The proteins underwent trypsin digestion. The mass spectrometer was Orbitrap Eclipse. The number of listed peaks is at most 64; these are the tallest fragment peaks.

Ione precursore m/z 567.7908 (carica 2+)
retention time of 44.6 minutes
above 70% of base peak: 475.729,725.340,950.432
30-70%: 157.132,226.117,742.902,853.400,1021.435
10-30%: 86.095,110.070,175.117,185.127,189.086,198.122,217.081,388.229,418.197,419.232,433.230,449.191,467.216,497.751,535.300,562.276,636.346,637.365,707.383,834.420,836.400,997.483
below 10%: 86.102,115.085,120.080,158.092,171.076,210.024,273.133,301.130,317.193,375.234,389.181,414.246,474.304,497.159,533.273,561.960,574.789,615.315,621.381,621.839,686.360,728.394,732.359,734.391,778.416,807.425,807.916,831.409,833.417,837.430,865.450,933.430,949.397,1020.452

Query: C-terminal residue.
Residue: arginine (R).

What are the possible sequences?
1. ALPQYLNC[Carbamidomethyl]R (secure, 99%)

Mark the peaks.
175.117 y1, 449.191 y3, 562.276 y4, 725.340 y5, 853.400 y6, 475.729 y7++, 185.127 b2, 158.092 y1-NH3, 273.133 y4-NH3++, 933.430 y7-NH3, 467.216 y7-NH3++, 157.132 a2, 389.181 PQY internal, 86.095 imm L/I
Probable co-eluting peptide: SELERLHEATFAAAR (3+, m/z 567.63): 217.081 b2, 317.193 y3, 388.229 y4, 535.300 y5, 636.346 y6, 707.383 y7, 728.394 b6, 865.450 b7